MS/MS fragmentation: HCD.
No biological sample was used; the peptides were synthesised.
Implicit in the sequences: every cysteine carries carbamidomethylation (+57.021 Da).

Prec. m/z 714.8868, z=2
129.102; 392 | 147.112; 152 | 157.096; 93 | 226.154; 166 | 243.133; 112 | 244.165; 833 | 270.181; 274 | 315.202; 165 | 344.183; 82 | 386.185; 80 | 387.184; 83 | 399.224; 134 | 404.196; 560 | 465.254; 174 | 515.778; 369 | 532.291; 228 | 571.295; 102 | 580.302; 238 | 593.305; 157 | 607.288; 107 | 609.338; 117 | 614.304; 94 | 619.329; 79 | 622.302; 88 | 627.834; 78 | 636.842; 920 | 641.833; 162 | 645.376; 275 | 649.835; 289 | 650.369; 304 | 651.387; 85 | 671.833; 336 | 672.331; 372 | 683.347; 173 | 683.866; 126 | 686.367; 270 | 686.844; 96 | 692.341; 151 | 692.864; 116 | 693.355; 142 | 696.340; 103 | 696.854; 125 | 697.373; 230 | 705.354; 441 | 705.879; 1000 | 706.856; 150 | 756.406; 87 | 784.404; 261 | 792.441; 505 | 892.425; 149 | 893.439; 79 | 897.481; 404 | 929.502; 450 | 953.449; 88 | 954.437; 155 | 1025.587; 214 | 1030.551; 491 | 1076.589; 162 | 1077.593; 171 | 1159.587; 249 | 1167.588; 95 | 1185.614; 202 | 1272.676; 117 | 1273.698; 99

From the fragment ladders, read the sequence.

The precursor is at m/z 714.8868, its charge is 2+, and its neutral mass is 1427.759 Da.

y ladder from the C-terminus, baseline water + proton = 19.018:
y1 147.112: +128.094 = K
y2 244.165: +97.053 = P
y3 404.196: +160.031 = C(+57.02)
y4 532.291: +128.095 = K
y5 645.376: +113.085 = L/I
y6 792.441: +147.065 = F
y7 929.502: +137.061 = H
y8 1030.551: +101.049 = T
y9 1159.587: +129.036 = E
y10 1272.676: +113.089 = L/I
The last y ion falls 156.09 short of MH+, which corresponds to a gap (could be R, or G + V, in either order)

For the b series, read from the N-terminus and start from a proton (1.007):
b? 157.096: +156.089 = a gap (could be R, or G + V, in either order)
b? 270.181: +113.085 = L/I
b? 399.224: +129.043 = E
b? 784.404: +385.180 = an unassigned stretch
b? 897.481: +113.077 = L/I
b? 1025.587: +128.106 = K
b? 1185.614: +160.027 = C(+57.02)
Last b ion to MH+ minus water: 225.14 = a gap (could be K + P, in either order)

That gives [gap 156.089]LETHFLKCPK; these steps do not settle the rest. Leu and Ile weigh the same, so both are written L.

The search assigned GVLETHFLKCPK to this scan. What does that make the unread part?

GV weighs 156.090, for the gap of 156.089.
Peptide mass: 1427.760 Da (calculated).

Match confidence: confident
Annotated peaks: y1 at 147.112; y2 at 244.165; y3 at 404.196; y4 at 532.291; y5 at 645.376; y6 at 792.441; y7 at 929.502; y7²⁺ at 465.254; y8 at 1030.551; y8²⁺ at 515.778; y9 at 1159.587; y9²⁺ at 580.302; y10 at 1272.676; y10²⁺ at 636.842; b2 at 157.096; b3 at 270.181; b4 at 399.224; b7 at 784.404; b8 at 897.481; b9 at 1025.587; b10 at 1185.614; b10²⁺ at 593.305; b11²⁺ at 641.833; y2-H2O at 226.154; y3-H2O at 386.185; y9-H2O²⁺ at 571.295; y10-H2O²⁺ at 627.834; b10-H2O at 1167.588; a2 at 129.102; a7 at 756.406; parent-H2O²⁺ at 705.879; internal-LE at 243.133; internal-LET at 344.183